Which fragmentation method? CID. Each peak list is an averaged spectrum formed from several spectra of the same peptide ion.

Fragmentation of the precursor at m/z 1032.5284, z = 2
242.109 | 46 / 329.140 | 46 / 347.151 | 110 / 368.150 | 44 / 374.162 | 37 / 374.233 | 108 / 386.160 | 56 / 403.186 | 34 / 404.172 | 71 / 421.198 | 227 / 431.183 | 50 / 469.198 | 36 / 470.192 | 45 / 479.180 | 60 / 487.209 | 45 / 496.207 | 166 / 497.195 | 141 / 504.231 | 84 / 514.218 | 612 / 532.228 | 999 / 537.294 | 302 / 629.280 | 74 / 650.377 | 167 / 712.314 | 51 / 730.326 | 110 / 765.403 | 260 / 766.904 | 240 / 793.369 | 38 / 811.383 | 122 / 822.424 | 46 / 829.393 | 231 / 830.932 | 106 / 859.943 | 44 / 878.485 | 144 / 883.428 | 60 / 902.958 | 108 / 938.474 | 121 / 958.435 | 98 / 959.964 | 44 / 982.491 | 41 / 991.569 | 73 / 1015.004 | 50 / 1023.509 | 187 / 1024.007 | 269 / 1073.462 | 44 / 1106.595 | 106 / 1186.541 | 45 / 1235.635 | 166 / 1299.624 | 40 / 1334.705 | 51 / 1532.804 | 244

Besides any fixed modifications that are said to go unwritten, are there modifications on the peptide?
No, there is none to report.

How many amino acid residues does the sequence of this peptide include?
19 amino acid residues.

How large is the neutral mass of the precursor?
2063.042 Da, i.e. (m/z − 1.00728) × 2.

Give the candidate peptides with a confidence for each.
TSASGQPTVEDLLDIYNIK
ID confidence: high, 99%

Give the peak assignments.
532.228 b6 | 514.218 b6-18 | 537.294 y4 | 1024.007 parent-17^2 | 765.403 y6 | 1532.804 y13 | 766.904 y13^2 | 829.393 b9 | 1023.509 parent-18^2 | 650.377 y5 | 1235.635 y10 | 878.485 y7 | 811.383 b9-18 | 938.474 y17^2 | 730.326 b8 | 347.151 b4 | 374.233 y3 | 902.958 y16^2 | 830.932 y14^2 | 1106.595 y9 | 958.435 b10 | 504.231 a6 | 629.280 b7 | 991.569 y8 | 404.172 b5 | 386.160 b5-18 | 712.314 b8-18 | 1334.705 y11 | 242.109 b3-18 | 822.424 y14-17^2 | 329.140 b4-18 | 1186.541 b12 | 1073.462 b11 | 1299.624 b13

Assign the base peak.
The peak at m/z 532.228 is b6: the first 6 residues (TSASGQ), charge 1+.

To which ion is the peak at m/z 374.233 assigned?
The peak at m/z 374.233 is y3: the last 3 residues (NIK), charge 1+.

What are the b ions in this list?
b4, b5, b6, b7, b8, b9, b10, b11, b12 and b13.